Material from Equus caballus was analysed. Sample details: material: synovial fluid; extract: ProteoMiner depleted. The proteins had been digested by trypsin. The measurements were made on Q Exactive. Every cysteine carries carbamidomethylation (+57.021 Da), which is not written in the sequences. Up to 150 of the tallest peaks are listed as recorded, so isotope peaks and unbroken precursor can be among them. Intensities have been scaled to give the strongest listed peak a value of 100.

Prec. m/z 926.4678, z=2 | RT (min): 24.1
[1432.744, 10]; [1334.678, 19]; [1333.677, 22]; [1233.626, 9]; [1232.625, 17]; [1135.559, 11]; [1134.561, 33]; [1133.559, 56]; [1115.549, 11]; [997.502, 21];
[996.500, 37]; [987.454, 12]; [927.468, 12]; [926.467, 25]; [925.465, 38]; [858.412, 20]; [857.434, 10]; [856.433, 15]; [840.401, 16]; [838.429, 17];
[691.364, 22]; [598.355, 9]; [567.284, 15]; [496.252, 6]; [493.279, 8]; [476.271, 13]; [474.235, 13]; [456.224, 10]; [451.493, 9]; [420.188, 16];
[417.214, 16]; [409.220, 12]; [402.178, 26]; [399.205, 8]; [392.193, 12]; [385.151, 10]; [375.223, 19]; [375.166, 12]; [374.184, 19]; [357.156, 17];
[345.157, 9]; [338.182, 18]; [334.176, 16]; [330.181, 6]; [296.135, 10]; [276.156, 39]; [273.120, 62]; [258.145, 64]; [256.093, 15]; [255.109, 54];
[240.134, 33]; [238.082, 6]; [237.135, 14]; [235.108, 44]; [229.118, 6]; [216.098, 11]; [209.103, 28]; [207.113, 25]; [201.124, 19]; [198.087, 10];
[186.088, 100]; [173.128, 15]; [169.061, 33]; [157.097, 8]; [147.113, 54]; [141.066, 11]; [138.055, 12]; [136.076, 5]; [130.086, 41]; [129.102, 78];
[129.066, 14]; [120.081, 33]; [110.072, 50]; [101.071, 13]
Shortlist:
* GQSFVTVHASFGGTTVEK: 0.99
Elemental formula: C82H126N22O27 | Calculated mass: 1850.9163 Da | Precursor error: +2.6 ppm | Intensity explained: 79% | Cleavages seen: 13 of 17 | Protein: Complement C3 (C3, A0A9L0RG95) | Location: 175-192 | Measured neutral mass: 1850.921 Da | Residues the ladder does not order: G1-Q2, A9-S10, G12-T14
Interpreted peaks:
  101.071 immonium Q
  110.072 immonium H
  120.081 immonium F
  129.102 y1-H2O
  130.086 y1-NH3
  147.113 y1
  169.061 b2-NH3
  173.128 internal VT-CO
  186.088 b2
  198.087 internal QS-H2O
  201.124 internal VT
  207.113 internal SF-CO
  209.103 internal HA
  216.098 internal QS
  229.118 internal VE
  235.108 internal SF
  237.135 internal VH
  255.109 b3-H2O
  256.093 b3-NH3
  258.145 y2-H2O
  273.120 b3
  276.156 y2
  296.135 internal HAS
  334.176 internal SFV
  338.182 internal TVH
  375.223 y3
  392.193 a4
  402.178 b4-H2O
  409.220 internal TVHA
  420.188 b4
  476.271 y4
  567.284 y11 2+
  691.364 y7
  838.429 y8
  856.433 b8
  857.434 b8 isotope
  926.467 parent 2+
  996.500 y10
  997.502 y10 isotope
  1115.549 y11-H2O
  1133.559 y11
  1134.561 y11 isotope
  1135.559 y11 2nd isotope
  1232.625 y12
  1233.626 y12 isotope
  1333.677 y13
  1334.678 y13 isotope
  1432.744 y14